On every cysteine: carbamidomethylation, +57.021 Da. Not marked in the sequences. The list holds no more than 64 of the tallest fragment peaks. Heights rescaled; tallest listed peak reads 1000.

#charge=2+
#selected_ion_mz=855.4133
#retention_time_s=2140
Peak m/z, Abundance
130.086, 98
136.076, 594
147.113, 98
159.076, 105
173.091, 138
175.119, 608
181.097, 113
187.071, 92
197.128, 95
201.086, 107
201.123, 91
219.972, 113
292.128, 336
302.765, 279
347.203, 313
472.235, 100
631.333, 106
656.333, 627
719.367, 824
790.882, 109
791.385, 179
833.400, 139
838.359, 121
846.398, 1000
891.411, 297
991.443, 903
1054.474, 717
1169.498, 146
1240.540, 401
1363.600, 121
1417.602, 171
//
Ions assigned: no ion series assigned
Best hit: none found
Measured neutral mass: 1708.812 Da

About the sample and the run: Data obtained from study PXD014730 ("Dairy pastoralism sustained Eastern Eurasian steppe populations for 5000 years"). Sample details: organism: Homo sapiens (ancient); material: dental calculus; extract: demineralized, SP3 protein extraction. enzyme=trypsin. Acquisition instrument: Q Exactive.